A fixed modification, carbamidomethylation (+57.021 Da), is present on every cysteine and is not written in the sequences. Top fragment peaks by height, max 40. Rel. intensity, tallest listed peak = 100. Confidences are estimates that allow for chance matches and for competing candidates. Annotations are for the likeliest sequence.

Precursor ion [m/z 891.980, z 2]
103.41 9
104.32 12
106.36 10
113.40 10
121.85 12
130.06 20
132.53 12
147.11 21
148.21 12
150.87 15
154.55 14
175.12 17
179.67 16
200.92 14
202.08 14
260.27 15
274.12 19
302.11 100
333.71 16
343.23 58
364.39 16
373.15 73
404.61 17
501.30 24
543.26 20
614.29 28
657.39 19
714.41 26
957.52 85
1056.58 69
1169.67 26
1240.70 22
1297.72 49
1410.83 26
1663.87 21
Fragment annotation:
175.12: y1
657.39: y6
714.41: y7
957.52: y9
1056.58: y10
1169.67: y11
1240.70: y12
1297.72: y13
1410.83: y14
302.11: b2
373.15: b3
543.26: b5
614.29: b6
274.12: a2
Possible identities: {"DWAIGAIVGWGKGTPVR": 0.90}
Elemental formula: C83H127N23O21
Bonds covered: 10 of 16
Measured neutral mass: 1781.945 Da

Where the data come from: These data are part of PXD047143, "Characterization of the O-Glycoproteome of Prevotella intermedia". Biological source: Prevotella intermedia ATCC 25611 = DSM 20706. Cells lysed and fractionated; SDS-PAGE into 12 gel segments, in-gel trypsin digestion; Dionex UHPLC with Orbitrap Fusion Lumos, FAIMS, HCD/CID/ETD/EThcD. Conditions of this sample: strain: ATCC 25611. Digestion was done with trypsin. Spectra were acquired on Orbitrap Fusion Lumos.